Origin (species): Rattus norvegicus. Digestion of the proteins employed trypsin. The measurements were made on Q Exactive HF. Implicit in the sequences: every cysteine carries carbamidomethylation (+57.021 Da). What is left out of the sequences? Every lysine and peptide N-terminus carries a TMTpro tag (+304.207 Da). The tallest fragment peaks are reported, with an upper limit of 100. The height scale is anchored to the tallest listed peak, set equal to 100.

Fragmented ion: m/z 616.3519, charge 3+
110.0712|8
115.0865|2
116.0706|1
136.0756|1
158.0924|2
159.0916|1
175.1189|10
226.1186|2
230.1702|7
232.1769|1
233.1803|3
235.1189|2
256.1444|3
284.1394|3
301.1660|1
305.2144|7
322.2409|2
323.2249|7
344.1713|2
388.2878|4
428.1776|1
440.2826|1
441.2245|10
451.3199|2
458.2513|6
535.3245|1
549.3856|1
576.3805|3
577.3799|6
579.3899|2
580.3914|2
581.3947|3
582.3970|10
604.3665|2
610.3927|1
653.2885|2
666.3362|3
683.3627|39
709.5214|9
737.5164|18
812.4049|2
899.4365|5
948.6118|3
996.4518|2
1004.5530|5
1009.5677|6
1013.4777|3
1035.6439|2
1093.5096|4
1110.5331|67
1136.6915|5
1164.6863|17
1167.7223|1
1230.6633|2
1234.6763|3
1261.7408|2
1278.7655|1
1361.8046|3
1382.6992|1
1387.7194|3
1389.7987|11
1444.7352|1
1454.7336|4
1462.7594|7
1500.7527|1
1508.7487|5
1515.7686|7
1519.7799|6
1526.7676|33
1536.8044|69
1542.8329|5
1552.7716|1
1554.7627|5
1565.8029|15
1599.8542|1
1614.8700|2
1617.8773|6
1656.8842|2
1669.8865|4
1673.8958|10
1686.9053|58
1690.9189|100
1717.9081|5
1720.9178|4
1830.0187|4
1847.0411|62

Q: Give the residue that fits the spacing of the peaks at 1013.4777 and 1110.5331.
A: The residue matching the gap of 97.0554 is proline (P), residue mass 97.0528.

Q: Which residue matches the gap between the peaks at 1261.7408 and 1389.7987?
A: The gap comes to 128.0579. The residue that fits is glutamine (Q), residue mass 128.0586.

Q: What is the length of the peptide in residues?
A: Peptide length = 10 residues.

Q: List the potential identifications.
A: KPNSEPQPWR
Confidence: very high

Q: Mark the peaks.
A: [(175.1189, "y(1)"), (458.2513, "y(3)"), (683.3627, "y(5)"), (812.4049, "y(6)"), (899.4365, "y(7)"), (1013.4777, "y(8)"), (1110.5331, "y(9)"), (737.5164, "b(1)"), (948.6118, "b(3)"), (1035.6439, "b(4)"), (1164.6863, "b(5)"), (1261.7408, "b(6)"), (1389.7987, "b(7)"), (158.0924, "y(1)-NH3"), (344.1713, "y(2)-NH3"), (441.2245, "y(3)-NH3"), (666.3362, "y(5)-NH3"), (996.4518, "y(8)-NH3"), (1093.5096, "y(9)-NH3"), (709.5214, "a(1)"), (1136.6915, "a(5)"), (1361.8046, "a(7)"), (1847.0411, "precursor"), (428.1776, "int(PNSE)"), (653.2885, "int(PNSEPQ)"), (159.0916, "imm(W)"), (305.2144, "whole tag")]

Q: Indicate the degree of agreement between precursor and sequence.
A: Referenced to the computed m/z of 616.3522, the error is -0.4 ppm.

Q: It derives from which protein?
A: Receptor-type tyrosine-protein phosphatase N2 (Ptprn2, Q63475), residues 448 to 457.